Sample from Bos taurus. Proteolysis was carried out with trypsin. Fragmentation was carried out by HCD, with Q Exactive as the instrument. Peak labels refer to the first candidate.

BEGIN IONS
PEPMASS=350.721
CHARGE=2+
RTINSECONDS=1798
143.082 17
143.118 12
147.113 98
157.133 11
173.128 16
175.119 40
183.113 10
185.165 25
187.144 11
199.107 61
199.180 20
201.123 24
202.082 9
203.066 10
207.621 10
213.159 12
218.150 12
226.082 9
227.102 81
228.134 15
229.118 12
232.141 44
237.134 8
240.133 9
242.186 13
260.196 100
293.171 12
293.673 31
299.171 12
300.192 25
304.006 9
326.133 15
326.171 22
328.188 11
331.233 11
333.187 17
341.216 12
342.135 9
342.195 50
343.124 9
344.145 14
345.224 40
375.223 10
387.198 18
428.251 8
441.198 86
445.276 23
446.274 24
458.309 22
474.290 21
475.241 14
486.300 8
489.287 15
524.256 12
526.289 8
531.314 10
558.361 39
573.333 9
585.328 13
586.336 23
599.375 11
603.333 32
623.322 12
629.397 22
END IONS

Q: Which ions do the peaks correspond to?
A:
| m/z | ion |
|---|---|
| 147.11 | y1+ |
| 218.15 | y2+ |
| 331.23 | y3+ |
| 445.28 | y4+ |
| 558.36 | y5+ |
| 629.40 | y6+ |
| 143.08 | b2+ |
| 201.12 | y2-NH3+ |
| 428.25 | y4-NH3+ |

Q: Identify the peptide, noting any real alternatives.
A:
1. AAINLAK: confident
Probably mixed in: VSLQVHPDR, 3+, precursor 350.86. Ions: y1+ 175.12, b3+ 300.19, y3+ 387.20, y4+ 524.26, y5+ 623.32